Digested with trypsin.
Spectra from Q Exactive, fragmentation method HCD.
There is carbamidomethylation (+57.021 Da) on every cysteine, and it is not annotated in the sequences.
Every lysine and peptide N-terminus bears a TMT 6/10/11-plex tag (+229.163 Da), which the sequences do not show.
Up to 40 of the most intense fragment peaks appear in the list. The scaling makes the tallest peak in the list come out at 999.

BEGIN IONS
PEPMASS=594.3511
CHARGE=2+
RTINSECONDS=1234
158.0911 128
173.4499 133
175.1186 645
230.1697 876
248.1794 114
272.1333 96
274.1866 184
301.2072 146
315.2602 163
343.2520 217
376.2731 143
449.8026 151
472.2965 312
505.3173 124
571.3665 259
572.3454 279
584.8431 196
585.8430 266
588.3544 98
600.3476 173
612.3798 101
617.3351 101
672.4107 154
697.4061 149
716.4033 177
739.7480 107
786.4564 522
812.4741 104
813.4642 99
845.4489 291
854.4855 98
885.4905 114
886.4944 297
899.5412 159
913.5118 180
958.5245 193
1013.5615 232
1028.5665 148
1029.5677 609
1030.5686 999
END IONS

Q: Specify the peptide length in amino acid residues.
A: A total of 8 residues.

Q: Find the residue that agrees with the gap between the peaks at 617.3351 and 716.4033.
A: Between the peaks lies a gap of 99.0682, matching valine (V), for which the residue mass is 99.0684.

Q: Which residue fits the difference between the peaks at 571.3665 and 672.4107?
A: Observed difference: 101.0442. Matching residue: threonine (T). Residue mass: 101.0477.

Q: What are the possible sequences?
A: IEVTNLNR
P(correct): 99%

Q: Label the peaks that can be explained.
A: 158.09 [y1-NH3]; 175.12 [y1]; 230.17 [whole tag]; 272.13 [y2-NH3]; 315.26 [a1]; 343.25 [b1]; 472.30 [b2]; 571.37 [b3]; 585.84 [prec-NH3++]; 617.34 [y5]; 672.41 [b4]; 716.40 [y6]; 786.46 [b5]; 845.45 [y7]; 899.54 [b6]

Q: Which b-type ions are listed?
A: b1, b2, b3, b4, b5 and b6.

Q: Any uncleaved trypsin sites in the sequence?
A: No missed sites.

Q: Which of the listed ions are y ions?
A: y1, y5, y6 and y7.

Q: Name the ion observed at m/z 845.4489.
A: m/z 845.4489: y7, the last 7 residues (EVTNLNR), charge 1+.